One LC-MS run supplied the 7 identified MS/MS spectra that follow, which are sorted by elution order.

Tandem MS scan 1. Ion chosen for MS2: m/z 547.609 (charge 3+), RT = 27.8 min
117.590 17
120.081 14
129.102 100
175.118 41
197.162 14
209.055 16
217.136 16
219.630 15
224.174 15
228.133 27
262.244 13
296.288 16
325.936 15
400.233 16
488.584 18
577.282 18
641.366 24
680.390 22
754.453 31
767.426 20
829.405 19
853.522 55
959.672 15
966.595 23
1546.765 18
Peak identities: 175.118 = y1; 228.133 = b3; 577.282 = y11^2; 680.390 = y6; 767.426 = y7
Best hit: LGGM(ox)LANNSSGPHTLR (strong)
Chemical formula: C67H113N23O23S
Taxon: Nitrospira moscoviensis
Neutral mass: 1639.805 Da

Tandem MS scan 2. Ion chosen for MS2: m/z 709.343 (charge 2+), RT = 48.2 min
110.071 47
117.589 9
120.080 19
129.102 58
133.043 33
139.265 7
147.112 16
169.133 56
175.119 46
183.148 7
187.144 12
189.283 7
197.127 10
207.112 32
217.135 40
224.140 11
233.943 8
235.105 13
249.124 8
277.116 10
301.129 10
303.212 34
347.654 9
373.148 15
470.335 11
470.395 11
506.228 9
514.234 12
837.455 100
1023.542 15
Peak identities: 110.071 = imm(H); 120.080 = imm(F); 133.043 = imm(C(cam)); 169.133 = internal VP-28; 175.119 = y1; 197.127 = internal VP; 207.112 = a2; 235.105 = b2; 514.234 = y4; 837.455 = y7; 1023.542 = y9
Best hit: SFC(cam)SVPLLSHDR (strong)
Chemical formula: C61H96N18O19S
Taxon: Nitrospira moscoviensis
Neutral mass: 1416.671 Da

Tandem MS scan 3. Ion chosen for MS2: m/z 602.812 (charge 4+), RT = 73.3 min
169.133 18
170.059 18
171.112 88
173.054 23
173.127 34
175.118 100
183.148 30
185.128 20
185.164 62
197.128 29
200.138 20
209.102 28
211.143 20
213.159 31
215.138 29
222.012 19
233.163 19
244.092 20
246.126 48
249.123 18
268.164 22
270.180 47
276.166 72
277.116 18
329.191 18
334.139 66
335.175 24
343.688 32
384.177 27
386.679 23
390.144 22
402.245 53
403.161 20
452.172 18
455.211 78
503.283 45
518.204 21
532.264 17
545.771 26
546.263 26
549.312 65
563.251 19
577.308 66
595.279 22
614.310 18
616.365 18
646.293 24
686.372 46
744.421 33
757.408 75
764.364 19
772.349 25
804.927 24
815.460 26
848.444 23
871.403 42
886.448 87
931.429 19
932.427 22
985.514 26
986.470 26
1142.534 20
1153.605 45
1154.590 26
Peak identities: 171.112 = b2; 175.118 = y1; 268.164 = internal PAV; 270.180 = b3; 335.175 = y6-17^2; 343.688 = y6^2; 402.245 = y4; 549.312 = y5; 577.308 = y11^2; 686.372 = y6; 757.408 = y7; 886.448 = y8; 985.514 = y9; 1153.605 = y11
Best hit: IGVIADTHGLYDPAVEAHFAGVR (strong)
Chemical formula: C109H166N30O32
Taxon: Nitrospira moscoviensis
Neutral mass: 2407.219 Da

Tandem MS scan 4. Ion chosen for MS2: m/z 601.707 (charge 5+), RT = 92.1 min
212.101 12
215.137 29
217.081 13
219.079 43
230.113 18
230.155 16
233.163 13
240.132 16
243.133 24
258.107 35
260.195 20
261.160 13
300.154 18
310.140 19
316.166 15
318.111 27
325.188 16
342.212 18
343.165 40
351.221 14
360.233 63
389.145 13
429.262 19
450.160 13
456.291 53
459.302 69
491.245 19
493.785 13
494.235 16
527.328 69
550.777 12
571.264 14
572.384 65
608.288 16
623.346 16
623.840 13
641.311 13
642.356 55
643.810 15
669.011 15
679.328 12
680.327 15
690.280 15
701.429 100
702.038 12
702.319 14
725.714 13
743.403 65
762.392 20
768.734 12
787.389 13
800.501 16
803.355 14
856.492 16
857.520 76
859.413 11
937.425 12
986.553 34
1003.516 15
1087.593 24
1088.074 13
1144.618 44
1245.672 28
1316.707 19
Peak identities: 212.101 = internal ATG-18; 215.137 = internal LE-28; 219.079 = internal SM; 230.113 = internal ATG; 230.155 = y4^2; 243.133 = internal LE; 258.107 = internal ADA; 300.154 = internal DAL; 318.111 = internal MAD; 342.212 = y6-18^2; 351.221 = y6^2; 360.233 = y3; 389.145 = internal MADA; 429.262 = y8^2; 459.302 = y4; 493.785 = y9^2; 571.264 = b6-18; 572.384 = y5; 623.346 = y12^2; 701.429 = y6; 800.501 = y7; 857.520 = y8; 986.553 = y9; 1087.593 = y10; 1144.618 = y11; 1245.672 = y12; 1316.707 = y13
Best hit: LSMADALEAVGHDVHAAATGTEGVELVGKR (strong)
Chemical formula: C127H210N38O44S
Taxon: Nitrospira moscoviensis
Neutral mass: 3003.499 Da

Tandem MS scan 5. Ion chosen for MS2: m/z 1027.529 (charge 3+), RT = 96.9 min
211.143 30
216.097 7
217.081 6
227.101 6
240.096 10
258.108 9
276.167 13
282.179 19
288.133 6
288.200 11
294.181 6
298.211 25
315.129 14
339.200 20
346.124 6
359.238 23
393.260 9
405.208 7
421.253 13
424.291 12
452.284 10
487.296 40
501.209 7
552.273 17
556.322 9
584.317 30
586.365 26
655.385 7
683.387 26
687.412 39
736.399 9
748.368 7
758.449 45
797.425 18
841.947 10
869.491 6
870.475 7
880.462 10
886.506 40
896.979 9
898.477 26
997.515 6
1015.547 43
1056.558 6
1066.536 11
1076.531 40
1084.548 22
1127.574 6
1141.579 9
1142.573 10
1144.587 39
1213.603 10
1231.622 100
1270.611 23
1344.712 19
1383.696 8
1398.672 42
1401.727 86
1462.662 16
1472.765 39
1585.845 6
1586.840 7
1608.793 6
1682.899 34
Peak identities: 211.143 = internal PL; 216.097 = internal NT; 217.081 = internal SE; 240.096 = internal EQ-18; 258.108 = internal EQ; 282.179 = internal PLA; 288.133 = internal TW; 288.200 = y2; 315.129 = internal GEQ; 339.200 = internal QPL; 346.124 = internal SEE; 359.238 = y3; 393.260 = a4; 421.253 = b4; 452.284 = internal PLAGL; 487.296 = y4; 501.209 = internal WGEQ; 556.322 = a5; 584.317 = b5; 586.365 = y5; 655.385 = a6; 683.387 = b6; 687.412 = y6; 748.368 = b13^2; 758.449 = y7; 797.425 = b7; 841.947 = y16^2; 870.475 = a8; 880.462 = b8-18; 886.506 = y8; 896.979 = y17-18^2; 898.477 = b8; 1015.547 = y9; 1056.558 = a9; 1066.536 = b9-18; 1084.548 = b9; 1127.574 = y10-17; 1141.579 = b10; 1142.573 = y21^2; 1144.587 = y10; 1213.603 = y11-18; 1231.622 = y11; 1270.611 = b11; 1344.712 = y12; 1398.672 = b12; 1401.727 = y13; 1472.765 = y14; 1585.845 = y15; 1586.840 = y15+i; 1608.793 = b14; 1682.899 = y16
Best hit: GILHYVNTWGEQPLAGLSEEQATVQALR (very strong)
Chemical formula: C137H214N38O43
Taxon: Nitrospira moscoviensis
Neutral mass: 3079.565 Da

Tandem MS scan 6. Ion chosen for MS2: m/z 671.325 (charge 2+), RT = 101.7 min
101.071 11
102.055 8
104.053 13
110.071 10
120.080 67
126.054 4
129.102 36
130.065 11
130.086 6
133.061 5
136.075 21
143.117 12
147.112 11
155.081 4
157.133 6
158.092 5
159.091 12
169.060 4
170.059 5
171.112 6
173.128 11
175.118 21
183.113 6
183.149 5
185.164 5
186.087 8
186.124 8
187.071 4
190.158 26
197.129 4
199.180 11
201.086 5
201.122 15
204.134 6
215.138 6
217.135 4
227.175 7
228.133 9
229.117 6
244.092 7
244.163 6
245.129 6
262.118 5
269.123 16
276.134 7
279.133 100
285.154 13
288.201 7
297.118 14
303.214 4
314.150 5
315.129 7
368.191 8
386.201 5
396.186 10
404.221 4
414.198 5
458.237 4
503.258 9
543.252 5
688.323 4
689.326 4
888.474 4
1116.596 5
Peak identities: 102.055 = a1; 120.080 = imm(F); 136.075 = imm(Y); 169.060 = b2-18; 186.087 = internal GGA; 187.071 = b2; 228.133 = internal GAV; 244.092 = b3; 276.134 = internal FAG; 279.133 = y2; 285.154 = internal GLN; 297.118 = b4-18; 315.129 = b4; 386.201 = a5; 396.186 = b5-18; 414.198 = b5; 543.252 = b6-18; 689.326 = b8
Best hit: EGGAVFAGLNFPY (very strong)
Chemical formula: C64H88N14O18
Taxon: Nitrospira moscoviensis
Neutral mass: 1340.635 Da

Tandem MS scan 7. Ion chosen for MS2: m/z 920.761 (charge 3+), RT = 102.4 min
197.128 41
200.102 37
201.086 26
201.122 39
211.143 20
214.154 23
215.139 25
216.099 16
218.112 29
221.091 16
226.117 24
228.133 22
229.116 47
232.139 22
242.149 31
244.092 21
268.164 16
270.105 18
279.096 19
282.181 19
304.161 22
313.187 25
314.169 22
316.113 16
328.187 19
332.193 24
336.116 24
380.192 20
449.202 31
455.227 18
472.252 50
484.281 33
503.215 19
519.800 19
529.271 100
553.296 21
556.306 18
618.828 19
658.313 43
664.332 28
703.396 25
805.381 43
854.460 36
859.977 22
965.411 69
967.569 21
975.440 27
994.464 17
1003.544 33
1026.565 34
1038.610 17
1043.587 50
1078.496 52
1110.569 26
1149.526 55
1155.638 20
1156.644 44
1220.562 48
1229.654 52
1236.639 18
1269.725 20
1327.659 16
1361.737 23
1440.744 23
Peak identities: 214.154 = a2; 226.117 = internal GPA; 242.149 = b2; 304.161 = y2; 316.113 = internal DEA; 336.116 = internal GYD; 449.202 = internal LGYD; 455.227 = y4-17; 472.252 = y4; 503.215 = b4-17; 529.271 = y5; 658.313 = y6; 805.381 = y7; 965.411 = y8; 975.440 = b9-18; 1078.496 = y9; 1149.526 = y10; 1220.562 = y11
Best hit: QLYDEASSVLGYDVAALC(cam)FEGPAER (strong)
Chemical formula: C121H182N30O42S
Taxon: Nitrospira moscoviensis
Neutral mass: 2759.261 Da

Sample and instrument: Taxon: Nitrospira moscoviensis. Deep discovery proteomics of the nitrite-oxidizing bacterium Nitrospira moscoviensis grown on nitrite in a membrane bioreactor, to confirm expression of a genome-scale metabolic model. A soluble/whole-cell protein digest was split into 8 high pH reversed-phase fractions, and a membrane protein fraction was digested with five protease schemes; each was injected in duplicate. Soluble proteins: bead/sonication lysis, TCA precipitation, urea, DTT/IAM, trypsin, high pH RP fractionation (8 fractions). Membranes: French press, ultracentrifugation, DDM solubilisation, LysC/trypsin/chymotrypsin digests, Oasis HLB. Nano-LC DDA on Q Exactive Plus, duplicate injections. Protease for the digest: trypsin.